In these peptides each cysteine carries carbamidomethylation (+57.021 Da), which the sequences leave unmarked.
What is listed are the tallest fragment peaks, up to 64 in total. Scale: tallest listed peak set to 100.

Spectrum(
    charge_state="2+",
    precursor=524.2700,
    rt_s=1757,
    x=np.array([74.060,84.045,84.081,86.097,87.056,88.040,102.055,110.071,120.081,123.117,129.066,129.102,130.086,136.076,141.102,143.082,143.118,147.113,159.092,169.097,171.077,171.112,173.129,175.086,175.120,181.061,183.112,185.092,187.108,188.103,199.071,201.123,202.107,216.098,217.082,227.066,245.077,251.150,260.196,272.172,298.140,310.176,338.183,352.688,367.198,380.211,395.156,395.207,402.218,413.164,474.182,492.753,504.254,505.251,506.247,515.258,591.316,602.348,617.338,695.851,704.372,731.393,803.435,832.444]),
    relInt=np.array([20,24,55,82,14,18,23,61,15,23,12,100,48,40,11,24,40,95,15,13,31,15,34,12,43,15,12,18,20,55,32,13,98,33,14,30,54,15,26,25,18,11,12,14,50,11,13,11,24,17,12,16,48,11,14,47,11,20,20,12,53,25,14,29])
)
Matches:
1) NTTEQDVLK: 0.99
Modifications: none | Formula: C43H74N12O18 | Explained intensity: 41% | Cleavages seen: 5 of 8 | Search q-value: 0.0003 | Protein match: NLR family CARD domain-containing protein 4 (Nlrc4, Q3UP24) | Organism: Mus musculus | Residues whose order the peaks leave open: N1-T2, Q5-V7
Matched peaks: immonium T (74.06); immonium E-H2O (84.05); immonium K-NH3 (84.08); immonium L/I (86.10); a(1) (87.06); immonium D (88.04); immonium E (102.06); y(1)-H2O (129.10); y(1)-NH3 (130.09); y(1) (147.11); a(2) (188.10); b(2)-NH3 (199.07); b(2) (216.10); y(2) (260.20); int. TEQD (474.18); p-H2O++ (515.26); y(5) (602.35); y(6) (731.39); y(7) (832.44)

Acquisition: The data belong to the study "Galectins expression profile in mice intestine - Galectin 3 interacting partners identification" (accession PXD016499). Source organism: Mus musculus. Recorded for this sample: strain: C57BL/6; material: jejunum enterocytes. The digest was prepared with trypsin. Tandem mass spectra were obtained by HCD.